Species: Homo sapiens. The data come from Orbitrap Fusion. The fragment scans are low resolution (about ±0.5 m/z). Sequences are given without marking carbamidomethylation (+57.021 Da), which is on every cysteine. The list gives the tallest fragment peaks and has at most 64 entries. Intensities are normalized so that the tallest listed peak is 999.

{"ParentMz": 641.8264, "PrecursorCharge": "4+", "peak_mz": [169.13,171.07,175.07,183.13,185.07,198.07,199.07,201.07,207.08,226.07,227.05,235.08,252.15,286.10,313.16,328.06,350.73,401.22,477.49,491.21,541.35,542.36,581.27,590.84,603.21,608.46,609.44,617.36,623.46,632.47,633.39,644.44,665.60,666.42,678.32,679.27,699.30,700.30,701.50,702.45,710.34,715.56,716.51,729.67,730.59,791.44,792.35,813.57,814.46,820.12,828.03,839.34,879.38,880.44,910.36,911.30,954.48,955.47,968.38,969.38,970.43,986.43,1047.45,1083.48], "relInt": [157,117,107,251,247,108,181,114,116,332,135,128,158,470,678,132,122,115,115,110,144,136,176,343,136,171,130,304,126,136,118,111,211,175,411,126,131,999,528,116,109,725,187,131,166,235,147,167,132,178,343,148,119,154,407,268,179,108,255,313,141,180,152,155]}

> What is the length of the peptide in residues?
It has 22 residues.

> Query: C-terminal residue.
Arginine, R.

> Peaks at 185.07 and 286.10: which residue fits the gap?
The two peaks differ by 101.03; this matches threonine (T), residue mass 101.05.

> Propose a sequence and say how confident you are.
R[+10.0083]VSEVEEEK[+8.0142]EPVPQPLPSDDTR[+10.0083], 99%

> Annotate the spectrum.
  185.07 y1
  286.10 y2
  401.22 y3
  201.07 y3^2
  603.21 y5
  700.30 y6
  350.73 y6^2
  910.36 y8
  581.27 b5
  710.34 b6
  839.34 b7
  968.38 b8
  617.36 b10^2
  715.56 b12^2
  828.03 b14^2
  701.50 y6 M+1
  911.30 y8 M+1

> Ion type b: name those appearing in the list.
b5, b6, b7, b8, b10, b12 and b14.